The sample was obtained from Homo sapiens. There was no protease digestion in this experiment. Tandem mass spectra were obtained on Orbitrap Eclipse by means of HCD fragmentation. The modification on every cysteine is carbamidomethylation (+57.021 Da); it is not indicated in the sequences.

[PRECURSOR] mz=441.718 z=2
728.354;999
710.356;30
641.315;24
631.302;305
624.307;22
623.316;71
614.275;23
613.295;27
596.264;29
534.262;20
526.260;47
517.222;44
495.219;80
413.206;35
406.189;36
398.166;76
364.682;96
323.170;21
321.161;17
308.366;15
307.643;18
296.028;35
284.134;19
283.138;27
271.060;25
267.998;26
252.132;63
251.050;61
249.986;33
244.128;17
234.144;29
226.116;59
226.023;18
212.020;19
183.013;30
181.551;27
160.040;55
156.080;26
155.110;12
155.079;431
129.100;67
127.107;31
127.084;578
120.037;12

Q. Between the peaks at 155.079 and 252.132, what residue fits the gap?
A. The peaks are 97.053 apart, matching proline (P) with residue mass 97.053.

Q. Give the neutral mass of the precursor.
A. 881.421 Da, which is the difference m/z − 1.00728 multiplied by 2.

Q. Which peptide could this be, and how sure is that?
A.
1. GPPPQGDKS (confidence 99%)

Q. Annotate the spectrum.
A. a(2) (127.084); b(2) (155.079); internal PQ (226.116); y(2) (234.144); internal DK (244.128); b(3) (252.132); internal PQG (283.138); y(6)-NH3++ (307.643); internal PPQ (323.170); y(7)++ (364.682); internal PQGD (398.166); y(4) (406.189); y(8)++ (413.206); internal PPQGD (495.219); y(5)-NH3 (517.222); internal PQGDK (526.260); b(6) (534.262); y(6)-H2O (613.295); y(6)-NH3 (614.275); y(6) (631.302); y(7)-H2O (710.356); y(7) (728.354)

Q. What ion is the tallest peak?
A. Ion: y(7). m/z: 728.354. Corresponds to the last 7 residues (PPQGDKS), charge 1+.

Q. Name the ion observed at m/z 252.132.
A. The signal at m/z 252.132 is annotated b(3): the first 3 residues (GPP), charge 1+.